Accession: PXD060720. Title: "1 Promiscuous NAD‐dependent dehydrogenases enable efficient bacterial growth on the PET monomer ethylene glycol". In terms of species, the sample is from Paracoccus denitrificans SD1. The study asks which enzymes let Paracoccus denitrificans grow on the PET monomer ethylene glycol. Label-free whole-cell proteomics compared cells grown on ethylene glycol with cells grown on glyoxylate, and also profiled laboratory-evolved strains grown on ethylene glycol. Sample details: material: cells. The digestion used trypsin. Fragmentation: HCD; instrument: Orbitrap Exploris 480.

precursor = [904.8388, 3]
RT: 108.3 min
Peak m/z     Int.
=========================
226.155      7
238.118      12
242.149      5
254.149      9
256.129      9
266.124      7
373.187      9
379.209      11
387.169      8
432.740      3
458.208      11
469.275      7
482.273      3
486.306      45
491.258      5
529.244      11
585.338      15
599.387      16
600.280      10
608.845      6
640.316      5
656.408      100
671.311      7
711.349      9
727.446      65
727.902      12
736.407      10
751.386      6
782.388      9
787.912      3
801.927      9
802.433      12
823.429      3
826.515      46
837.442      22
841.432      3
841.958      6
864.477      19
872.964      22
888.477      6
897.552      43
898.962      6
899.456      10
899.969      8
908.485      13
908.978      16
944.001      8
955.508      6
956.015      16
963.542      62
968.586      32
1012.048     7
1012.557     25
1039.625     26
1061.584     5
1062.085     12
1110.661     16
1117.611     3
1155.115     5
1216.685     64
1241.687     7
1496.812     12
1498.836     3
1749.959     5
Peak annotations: 486.306 = y4 | 599.387 = y5 | 656.408 = y6 | 727.446 = y7 | 826.515 = y8 | 897.552 = y9 | 968.586 = y10 | 1039.625 = y11 | 1110.661 = y12 | 1496.812 = y16 | 1749.959 = y19 | 266.124 = b3 | 379.209 = b4 | 751.386 = b7 | 864.477 = b8 | 432.740 = b8(2+) | 963.542 = b9 | 482.273 = b9(2+) | 1117.611 = b11 | 1216.685 = b12 | 608.845 = b12(2+) | 736.407 = b15(2+) | 801.927 = b16(2+) | 837.442 = b17(2+) | 872.964 = b18(2+) | 908.485 = b19(2+) | 944.001 = b20(2+) | 469.275 = y4-NH3 | 899.969 = b19-NH3(2+) | 238.118 = int PSA-H2O | 242.149 = int QI | 254.149 = int VPG | 256.129 = int PSA | 373.187 = int PFQ | 387.169 = int PSAM | 458.208 = int PSAMA | 529.244 = int PSAMAA | 585.338 = int PFQIV | 802.433 = b16(2+)+i
Possible identities: {"AHGIPFQIVPGVPSAMAAAAVAGLPLTR": 0.99}
Precursor error: +0.0 ppm
Bond coverage: 17 of 27
Source protein: uroporphyrinogen-III C-methyltransferase (Pden_2556, A1B549)